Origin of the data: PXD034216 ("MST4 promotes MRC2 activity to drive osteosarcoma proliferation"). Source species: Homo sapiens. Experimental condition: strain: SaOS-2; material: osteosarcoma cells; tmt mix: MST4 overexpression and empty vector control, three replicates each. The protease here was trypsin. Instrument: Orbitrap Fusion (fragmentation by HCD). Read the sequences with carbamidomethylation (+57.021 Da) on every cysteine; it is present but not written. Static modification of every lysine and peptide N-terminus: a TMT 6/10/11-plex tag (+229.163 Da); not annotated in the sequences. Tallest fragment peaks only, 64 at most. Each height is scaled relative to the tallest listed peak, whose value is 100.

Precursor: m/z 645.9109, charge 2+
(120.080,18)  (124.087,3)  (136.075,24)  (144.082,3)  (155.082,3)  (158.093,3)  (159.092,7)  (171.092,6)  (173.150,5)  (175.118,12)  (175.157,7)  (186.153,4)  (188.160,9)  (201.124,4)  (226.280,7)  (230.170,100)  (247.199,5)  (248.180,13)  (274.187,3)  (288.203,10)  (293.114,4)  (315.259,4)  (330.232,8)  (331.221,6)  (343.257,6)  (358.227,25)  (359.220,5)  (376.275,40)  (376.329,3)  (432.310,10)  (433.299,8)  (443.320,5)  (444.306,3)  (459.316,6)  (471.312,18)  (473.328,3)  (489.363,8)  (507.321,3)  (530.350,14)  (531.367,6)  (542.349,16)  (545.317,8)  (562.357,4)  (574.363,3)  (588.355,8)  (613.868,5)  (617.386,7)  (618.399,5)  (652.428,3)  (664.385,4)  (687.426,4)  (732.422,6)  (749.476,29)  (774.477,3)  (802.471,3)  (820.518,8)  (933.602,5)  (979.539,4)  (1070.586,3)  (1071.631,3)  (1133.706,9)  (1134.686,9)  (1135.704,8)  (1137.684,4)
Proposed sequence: QLAPYLK (high)
Modifications: only the fixed ones; Formula: C56[13C]8H105N11[15N]2O14; Calculated mass: 1289.8113 Da; Matched intensity: 50%; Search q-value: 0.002; Protein's organism: Homo sapiens; Neutral mass: 1289.807 Da; Residues whose order the peaks leave open: none
Labelled peaks:
(120.080,18) [unknown]  (124.087,3) [unknown]  (136.075,24) [immonium Y]  (144.082,3) [unknown]  (155.082,3) [unknown]  (158.093,3) [unknown]  (159.092,7) [unknown]  (171.092,6) [unknown]  (173.150,5) [unknown]  (175.118,12) [unknown]  (175.157,7) [unknown]  (186.153,4) [unknown]  (188.160,9) [unknown]  (201.124,4) [unknown]  (226.280,7) [unknown]  (230.170,100) [tag ion]  (247.199,5) [unknown]  (248.180,13) [unknown]  (274.187,3) [unknown]  (288.203,10) [unknown]  (293.114,4) [unknown]  (315.259,4) [unknown]  (330.232,8) [a1]  (331.221,6) [unknown]  (343.257,6) [unknown]  (358.227,25) [b1]  (359.220,5) [unknown]  (376.275,40) [y1]  (376.329,3) [unknown]  (432.310,10) [unknown]  (433.299,8) [unknown]  (443.320,5) [a2]  (444.306,3) [unknown]  (459.316,6) [unknown]  (471.312,18) [b2]  (473.328,3) [unknown]  (489.363,8) [y2]  (507.321,3) [unknown]  (530.350,14) [unknown]  (531.367,6) [unknown]  (542.349,16) [b3]  (545.317,8) [unknown]  (562.357,4) [unknown]  (574.363,3) [unknown]  (588.355,8) [unknown]  (613.868,5) [unknown]  (617.386,7) [unknown]  (618.399,5) [unknown]  (652.428,3) [y3]  (664.385,4) [unknown]  (687.426,4) [unknown]  (732.422,6) [unknown]  (749.476,29) [y4]  (774.477,3) [a5]  (802.471,3) [b5]  (820.518,8) [y5]  (933.602,5) [y6]  (979.539,4) [unknown]  (1070.586,3) [unknown]  (1071.631,3) [unknown]  (1133.706,9) [unknown]  (1134.686,9) [unknown]  (1135.704,8) [unknown]  (1137.684,4) [unknown]